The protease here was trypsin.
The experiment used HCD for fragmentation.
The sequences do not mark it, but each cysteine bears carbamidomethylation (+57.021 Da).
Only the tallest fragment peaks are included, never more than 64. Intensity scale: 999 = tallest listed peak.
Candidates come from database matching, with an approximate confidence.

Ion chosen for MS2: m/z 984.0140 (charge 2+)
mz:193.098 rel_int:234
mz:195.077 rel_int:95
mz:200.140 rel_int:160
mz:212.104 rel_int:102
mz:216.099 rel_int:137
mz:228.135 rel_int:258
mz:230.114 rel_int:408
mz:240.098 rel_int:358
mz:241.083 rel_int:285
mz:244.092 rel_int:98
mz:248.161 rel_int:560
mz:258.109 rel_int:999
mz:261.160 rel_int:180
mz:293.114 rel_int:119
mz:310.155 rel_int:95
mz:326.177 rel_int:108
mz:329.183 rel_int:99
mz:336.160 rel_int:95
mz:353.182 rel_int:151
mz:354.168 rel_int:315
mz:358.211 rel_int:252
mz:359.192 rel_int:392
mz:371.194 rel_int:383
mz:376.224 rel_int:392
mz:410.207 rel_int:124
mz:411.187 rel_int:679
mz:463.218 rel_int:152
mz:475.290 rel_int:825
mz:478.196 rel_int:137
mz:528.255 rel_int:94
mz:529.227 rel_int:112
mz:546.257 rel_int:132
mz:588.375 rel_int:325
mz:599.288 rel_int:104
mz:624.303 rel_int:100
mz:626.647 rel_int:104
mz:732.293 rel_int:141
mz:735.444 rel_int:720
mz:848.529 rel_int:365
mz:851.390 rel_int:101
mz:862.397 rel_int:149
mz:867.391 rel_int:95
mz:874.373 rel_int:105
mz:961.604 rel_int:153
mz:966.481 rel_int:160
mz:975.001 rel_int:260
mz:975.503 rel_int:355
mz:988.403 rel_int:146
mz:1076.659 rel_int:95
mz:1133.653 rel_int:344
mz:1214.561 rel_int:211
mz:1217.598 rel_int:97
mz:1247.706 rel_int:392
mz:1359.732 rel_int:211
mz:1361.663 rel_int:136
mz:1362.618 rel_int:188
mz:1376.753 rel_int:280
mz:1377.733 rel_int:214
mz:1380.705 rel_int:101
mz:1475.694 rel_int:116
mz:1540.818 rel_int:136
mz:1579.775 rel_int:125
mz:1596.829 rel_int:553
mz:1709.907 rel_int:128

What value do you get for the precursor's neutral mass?
In daltons, 1966.013, from (m/z − 1.00728) × 2.

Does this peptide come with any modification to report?
No, nothing to report.

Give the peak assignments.
248.161 is y2 +TK; 376.224 is y3 +Q; 475.290 is y4 +V; 588.375 is y5 +I; 735.444 is y6 +F; 848.529 is y7 +I; 961.604 is y8 +I; 1133.653 is y10 +GD; 1247.706 is y11 +N; 1376.753 is y12 +E; 1596.829 is y14 +GY; 1709.907 is y15 +I; 258.109 is b2 +QE; 371.194 is b3 +I; 358.211 is y3-H2O; 359.192 is y3-NH3; 1359.732 is y12-NH3; 240.098 is b2-H2O; 241.083 is b2-NH3; 353.182 is b3-H2O; 354.168 is b3-NH3; 410.207 is b4-H2O; 411.187 is b4-NH3; 874.373 is b8-NH3; 988.403 is b9-H2O; 1214.561 is b11-H2O; 1362.618 is b12-NH3; 1475.694 is b13-NH3; 230.114 is a2; 975.001 is p-H2O 2+; 975.503 is p-NH3 2+; 200.140 is int. VQ-CO; 216.099 is int. EN-CO; 228.135 is int. VQ; 244.092 is int. EN; 261.160 is int. IF; 293.114 is int. YE; 329.183 is int. VQT; 463.218 is int. EIGY

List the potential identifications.
QEIGYENGDIIFIVQTK
Match confidence: 0.99
Other possibilities: none close

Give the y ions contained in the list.
y2, y3, y4, y5, y6, y7, y8, y10, y11, y12, y14 and y15.